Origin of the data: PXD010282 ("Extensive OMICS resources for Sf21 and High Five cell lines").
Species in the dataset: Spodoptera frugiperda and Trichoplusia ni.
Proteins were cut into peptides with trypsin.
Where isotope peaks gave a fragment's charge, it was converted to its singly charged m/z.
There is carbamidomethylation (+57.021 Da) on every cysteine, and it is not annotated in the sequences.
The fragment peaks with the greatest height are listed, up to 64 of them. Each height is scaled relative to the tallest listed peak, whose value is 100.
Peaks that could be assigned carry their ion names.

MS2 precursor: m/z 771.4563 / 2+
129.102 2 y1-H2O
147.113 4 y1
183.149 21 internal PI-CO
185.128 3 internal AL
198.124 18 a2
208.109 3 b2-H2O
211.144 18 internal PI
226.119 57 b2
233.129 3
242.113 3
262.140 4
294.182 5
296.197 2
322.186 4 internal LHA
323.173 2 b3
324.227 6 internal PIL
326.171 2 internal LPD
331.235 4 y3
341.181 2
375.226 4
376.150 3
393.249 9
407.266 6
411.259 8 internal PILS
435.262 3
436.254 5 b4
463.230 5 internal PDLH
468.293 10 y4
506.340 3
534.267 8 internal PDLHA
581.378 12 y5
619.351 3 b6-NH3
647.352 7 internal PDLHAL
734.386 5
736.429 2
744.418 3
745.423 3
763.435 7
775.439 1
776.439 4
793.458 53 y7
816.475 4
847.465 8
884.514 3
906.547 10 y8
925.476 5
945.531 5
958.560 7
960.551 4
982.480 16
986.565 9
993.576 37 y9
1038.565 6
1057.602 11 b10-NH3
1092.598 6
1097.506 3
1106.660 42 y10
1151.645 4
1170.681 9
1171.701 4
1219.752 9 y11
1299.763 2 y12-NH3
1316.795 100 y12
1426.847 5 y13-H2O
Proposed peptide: PQPILSLPDLHALK - 0.99
Modified residues: none; Chemical formula: C72H120N18O19; Monoisotopic mass: 1540.8977 Da; Mass error: +0.2 ppm; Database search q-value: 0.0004; Precursor neutral mass: 1540.898 Da